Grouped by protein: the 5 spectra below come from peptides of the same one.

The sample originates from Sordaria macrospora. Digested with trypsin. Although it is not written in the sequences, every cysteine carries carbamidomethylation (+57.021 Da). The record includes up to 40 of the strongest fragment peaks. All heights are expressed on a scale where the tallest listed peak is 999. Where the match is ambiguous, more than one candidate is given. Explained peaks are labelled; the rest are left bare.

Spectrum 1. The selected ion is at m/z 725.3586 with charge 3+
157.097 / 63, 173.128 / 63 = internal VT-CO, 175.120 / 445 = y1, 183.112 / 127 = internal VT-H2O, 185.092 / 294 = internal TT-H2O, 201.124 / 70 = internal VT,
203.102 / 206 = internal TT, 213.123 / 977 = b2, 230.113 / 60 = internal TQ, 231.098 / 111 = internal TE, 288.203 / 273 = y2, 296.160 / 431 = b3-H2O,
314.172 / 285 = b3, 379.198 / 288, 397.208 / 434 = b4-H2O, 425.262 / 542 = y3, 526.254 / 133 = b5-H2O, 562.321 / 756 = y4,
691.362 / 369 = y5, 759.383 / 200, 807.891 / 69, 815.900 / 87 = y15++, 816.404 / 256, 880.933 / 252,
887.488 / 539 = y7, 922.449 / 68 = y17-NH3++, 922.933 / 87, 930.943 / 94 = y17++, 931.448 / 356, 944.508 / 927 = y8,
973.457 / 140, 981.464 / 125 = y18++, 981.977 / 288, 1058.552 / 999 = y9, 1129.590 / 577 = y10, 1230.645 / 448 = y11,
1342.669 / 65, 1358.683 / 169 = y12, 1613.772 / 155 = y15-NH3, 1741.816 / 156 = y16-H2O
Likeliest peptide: (ac)-AVTTENGTQTANGPVEHHIR
Posterior probability: 99%
Also possible: n/a

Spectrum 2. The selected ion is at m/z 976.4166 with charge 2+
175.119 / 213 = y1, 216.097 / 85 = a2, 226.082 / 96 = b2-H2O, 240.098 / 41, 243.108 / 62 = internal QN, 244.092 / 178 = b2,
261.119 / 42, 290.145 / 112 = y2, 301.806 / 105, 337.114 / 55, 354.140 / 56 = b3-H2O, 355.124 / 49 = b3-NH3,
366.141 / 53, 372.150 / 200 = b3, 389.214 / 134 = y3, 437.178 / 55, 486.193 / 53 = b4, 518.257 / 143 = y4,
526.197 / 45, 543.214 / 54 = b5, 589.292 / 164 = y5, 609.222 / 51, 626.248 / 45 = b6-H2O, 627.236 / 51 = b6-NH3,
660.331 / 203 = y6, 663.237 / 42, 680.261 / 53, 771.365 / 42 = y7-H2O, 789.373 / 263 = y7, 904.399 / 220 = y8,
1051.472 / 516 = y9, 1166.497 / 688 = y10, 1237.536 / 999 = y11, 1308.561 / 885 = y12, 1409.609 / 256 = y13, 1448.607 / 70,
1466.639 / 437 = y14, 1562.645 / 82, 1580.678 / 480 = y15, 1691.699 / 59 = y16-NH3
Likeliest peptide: NEQNGTAADFDEAAEVDR
Posterior probability: 99%
Also possible: n/a

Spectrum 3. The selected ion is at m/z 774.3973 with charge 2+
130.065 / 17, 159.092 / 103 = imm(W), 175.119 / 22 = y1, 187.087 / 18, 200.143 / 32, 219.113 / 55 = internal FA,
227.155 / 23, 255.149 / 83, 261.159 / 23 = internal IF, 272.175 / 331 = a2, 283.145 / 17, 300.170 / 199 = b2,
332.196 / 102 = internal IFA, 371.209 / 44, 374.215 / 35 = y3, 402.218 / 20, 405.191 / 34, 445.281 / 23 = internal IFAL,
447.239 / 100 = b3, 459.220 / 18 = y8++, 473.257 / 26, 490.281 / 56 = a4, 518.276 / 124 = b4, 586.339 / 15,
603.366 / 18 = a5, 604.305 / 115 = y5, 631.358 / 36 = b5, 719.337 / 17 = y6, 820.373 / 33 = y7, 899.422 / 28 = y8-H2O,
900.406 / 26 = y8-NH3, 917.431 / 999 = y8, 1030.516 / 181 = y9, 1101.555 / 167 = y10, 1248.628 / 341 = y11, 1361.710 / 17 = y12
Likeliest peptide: WIFALPTDTEAQR
Posterior probability: 99%
Also possible: n/a

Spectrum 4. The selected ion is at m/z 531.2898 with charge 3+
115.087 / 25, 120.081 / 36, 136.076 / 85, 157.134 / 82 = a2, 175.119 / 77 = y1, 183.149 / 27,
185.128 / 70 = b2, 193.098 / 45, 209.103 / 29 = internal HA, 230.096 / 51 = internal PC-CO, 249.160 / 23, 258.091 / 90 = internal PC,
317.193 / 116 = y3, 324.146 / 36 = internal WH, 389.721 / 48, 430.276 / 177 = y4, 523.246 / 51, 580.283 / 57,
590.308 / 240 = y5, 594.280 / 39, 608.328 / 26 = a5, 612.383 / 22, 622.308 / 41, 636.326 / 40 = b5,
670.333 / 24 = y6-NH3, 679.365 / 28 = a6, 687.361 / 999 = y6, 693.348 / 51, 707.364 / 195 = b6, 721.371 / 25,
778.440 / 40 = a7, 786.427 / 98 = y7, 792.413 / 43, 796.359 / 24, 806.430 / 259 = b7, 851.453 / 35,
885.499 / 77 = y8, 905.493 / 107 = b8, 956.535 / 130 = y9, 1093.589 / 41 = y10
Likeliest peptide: LAQWHAVVPCIAAR
Posterior probability: 99%
Also possible: n/a

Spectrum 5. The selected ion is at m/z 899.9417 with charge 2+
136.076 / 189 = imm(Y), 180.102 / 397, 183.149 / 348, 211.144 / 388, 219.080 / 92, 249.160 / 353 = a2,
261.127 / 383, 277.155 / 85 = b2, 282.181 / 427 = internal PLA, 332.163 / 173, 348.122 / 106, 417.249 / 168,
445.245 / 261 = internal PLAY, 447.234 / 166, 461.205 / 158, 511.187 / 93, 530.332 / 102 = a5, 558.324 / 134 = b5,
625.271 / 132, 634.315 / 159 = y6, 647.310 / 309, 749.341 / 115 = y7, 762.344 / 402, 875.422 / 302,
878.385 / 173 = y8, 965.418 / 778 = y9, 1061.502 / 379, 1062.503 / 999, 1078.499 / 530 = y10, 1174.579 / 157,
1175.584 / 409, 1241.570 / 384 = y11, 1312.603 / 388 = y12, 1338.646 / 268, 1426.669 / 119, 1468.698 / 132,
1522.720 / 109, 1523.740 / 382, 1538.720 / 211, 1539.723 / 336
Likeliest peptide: YIPLAYLSEDSEATAR
Posterior probability: 90%
Also possible: n/a
Likely co-fragmented peptide: IM(ox)AEYIWIDAEGNTR/2 at m/z 899.42, with b2 261.13, b3 332.16, y4 447.23, b4 461.21, y6 647.31, y8 875.42, y9 1061.50, y10 1174.58

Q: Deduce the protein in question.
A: ethanolamine kinase (SMACR_04292, A0A8S9A210).

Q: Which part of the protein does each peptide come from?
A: AVTTENGTQTANGPVEHHIR (2-21), YIPLAYLSEDSEATAR (22-37), LAQWHAVVPCIAAR (157-170), WIFALPTDTEAQR (218-230), NEQNGTAADFDEAAEVDR (351-368).

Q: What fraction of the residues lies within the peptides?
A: In residues: 81 of 441, or 18%.